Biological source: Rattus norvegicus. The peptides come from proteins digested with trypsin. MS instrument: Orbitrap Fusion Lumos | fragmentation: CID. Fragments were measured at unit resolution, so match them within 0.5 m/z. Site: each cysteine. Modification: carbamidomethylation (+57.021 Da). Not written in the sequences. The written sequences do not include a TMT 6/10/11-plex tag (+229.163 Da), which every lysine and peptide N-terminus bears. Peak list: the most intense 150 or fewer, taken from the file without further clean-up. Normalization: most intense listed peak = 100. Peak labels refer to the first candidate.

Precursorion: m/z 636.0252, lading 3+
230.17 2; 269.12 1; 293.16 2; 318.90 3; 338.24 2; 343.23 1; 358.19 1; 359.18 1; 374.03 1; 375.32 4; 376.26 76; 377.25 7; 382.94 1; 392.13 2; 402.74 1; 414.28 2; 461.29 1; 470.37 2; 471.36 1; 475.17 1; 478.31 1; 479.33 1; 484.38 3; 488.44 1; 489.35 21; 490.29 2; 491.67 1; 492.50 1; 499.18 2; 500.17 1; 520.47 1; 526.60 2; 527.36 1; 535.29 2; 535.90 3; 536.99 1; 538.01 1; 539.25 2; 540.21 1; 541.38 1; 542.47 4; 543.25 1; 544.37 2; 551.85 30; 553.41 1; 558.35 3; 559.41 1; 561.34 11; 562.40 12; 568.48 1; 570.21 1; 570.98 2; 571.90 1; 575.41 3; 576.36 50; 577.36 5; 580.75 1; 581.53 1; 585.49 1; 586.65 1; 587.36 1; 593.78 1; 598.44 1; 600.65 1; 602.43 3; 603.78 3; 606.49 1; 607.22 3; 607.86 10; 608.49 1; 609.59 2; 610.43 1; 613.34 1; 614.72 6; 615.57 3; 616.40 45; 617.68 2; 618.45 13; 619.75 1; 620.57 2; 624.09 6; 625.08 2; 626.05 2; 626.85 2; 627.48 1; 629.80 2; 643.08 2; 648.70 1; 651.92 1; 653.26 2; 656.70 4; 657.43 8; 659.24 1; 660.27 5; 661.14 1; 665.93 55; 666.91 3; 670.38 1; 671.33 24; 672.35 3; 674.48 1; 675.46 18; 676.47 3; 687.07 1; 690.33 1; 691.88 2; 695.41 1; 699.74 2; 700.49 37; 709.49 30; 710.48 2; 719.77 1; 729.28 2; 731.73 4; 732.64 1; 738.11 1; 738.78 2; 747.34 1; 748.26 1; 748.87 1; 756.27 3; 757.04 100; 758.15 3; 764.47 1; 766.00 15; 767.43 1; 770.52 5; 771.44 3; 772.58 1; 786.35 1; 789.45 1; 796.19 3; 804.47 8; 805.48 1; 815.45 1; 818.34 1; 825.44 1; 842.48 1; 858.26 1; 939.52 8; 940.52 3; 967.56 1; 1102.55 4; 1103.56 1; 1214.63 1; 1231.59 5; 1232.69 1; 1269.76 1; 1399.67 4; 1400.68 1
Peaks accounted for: 376.26 (y1+ +K); 489.35 (y2+ +I); 576.36 (y3+ +S); 675.46 (y4+ +V); 804.47 (y5+ +E); 484.38 (y6++ +Y); 618.45 (y9++ +PGN); 542.47 (b3+ +IAQ); 671.33 (b4+ +E); 939.52 (b7+ +PGN); 1102.55 (b8+ +Y); 551.85 (b8++); 1231.59 (b9+ +E); 616.40 (b9++); 665.93 (b10++ +V); 709.49 (b11++ +S); 766.00 (b12++ +I); 558.35 (y3-H2O+); 1399.67 (b11-H2O+); 700.49 (b11-H2O++); 757.04 (b12-H2O++); 377.25 (y1+ isotope); 490.29 (y2+ isotope); 559.41 (y3-H2O+ isotope); 577.36 (y3+ isotope); 672.35 (b4+ isotope); 676.47 (y4+ isotope); 805.48 (y5+ isotope); 940.52 (b7+ isotope); 1103.56 (b8+ isotope); 1232.69 (b9+ isotope); 1400.68 (b11-H2O+ isotope)
Ranked matches:
#1 IAQEPGNYEVSIK: 0.99
Modified residues: only the fixed ones | Molecular formula: C80[13C]8H142N18[15N]2O26 | Monoisotopic mass: 1905.0613 Da | Precursor error: -4.0 ppm | Explained intensity: 73% | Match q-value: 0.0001 | Cleavage: one end was not made by the enzyme | Residues whose order the peaks leave open: I1-Q3, P5-N7